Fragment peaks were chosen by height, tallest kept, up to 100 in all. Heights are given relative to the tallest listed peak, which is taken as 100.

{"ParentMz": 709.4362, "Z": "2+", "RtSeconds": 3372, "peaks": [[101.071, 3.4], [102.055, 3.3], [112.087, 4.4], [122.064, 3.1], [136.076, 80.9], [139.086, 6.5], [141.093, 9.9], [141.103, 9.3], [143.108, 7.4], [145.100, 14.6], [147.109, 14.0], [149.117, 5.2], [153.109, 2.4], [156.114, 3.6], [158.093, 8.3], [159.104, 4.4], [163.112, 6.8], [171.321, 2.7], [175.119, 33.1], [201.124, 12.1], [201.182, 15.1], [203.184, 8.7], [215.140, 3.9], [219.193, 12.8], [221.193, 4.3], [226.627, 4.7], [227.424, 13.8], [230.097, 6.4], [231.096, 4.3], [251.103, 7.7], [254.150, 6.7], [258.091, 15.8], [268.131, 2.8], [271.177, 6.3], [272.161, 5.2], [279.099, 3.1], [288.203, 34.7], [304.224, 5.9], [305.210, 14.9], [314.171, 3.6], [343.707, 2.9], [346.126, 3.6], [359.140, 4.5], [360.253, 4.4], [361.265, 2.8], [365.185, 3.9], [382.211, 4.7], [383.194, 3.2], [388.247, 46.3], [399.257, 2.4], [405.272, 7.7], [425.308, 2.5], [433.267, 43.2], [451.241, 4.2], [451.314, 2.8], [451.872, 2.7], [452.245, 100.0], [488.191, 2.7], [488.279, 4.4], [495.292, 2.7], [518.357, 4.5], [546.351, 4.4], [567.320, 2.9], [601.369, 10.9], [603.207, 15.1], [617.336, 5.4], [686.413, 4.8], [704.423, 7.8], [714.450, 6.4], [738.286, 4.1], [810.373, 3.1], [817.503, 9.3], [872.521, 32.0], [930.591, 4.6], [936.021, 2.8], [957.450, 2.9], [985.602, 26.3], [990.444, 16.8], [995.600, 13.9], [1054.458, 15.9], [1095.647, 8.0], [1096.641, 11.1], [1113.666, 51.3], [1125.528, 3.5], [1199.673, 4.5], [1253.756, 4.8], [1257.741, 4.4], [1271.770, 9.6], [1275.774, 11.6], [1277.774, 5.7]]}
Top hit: [iTRAQ8plex]-QIGTLLAELR, confident
Mods: an iTRAQ 8-plex tag on the N-terminus
Elemental formula: C56[13C]7H112N17[15N]O18
Intensity explained: 30%
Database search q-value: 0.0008
Source protein: HECT-type E3 ubiquitin transferase (HUWE1, A0A452FFI7)
Species: Capra hircus
Stretches of unproven order: G3-T4, A7-E8
Fragment assignments:
m/z 175.119: y1
m/z 288.203: y2
m/z 488.279: y4
m/z 601.369: y5
m/z 714.450: y6
m/z 872.521: y8
m/z 985.602: y9
m/z 433.267: b1
m/z 546.351: b2
m/z 704.423: b4
m/z 817.503: b5
m/z 930.591: b6
m/z 158.093: y1-NH3
m/z 271.177: y2-NH3
m/z 686.413: b4-H2O
m/z 405.272: a1
m/z 518.357: a2
m/z 254.150: internal-IGT-H2O
m/z 272.161: internal-IGT
m/z 314.171: internal-LAE
m/z 399.257: internal-TLLA
m/z 101.071: imm. Q
m/z 102.055: imm. E
m/z 112.087: imm. R-NH3
m/z 305.210: whole tag

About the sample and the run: The sample under study is from Capra hircus. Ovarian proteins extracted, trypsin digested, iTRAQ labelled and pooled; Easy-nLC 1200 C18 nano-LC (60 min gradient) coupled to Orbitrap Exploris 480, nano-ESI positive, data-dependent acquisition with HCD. Sample conditions: strain: Anhui white goat; material: ovary; itraq mix: prepubertal and pubertal ovaries. Digestion was done with trypsin.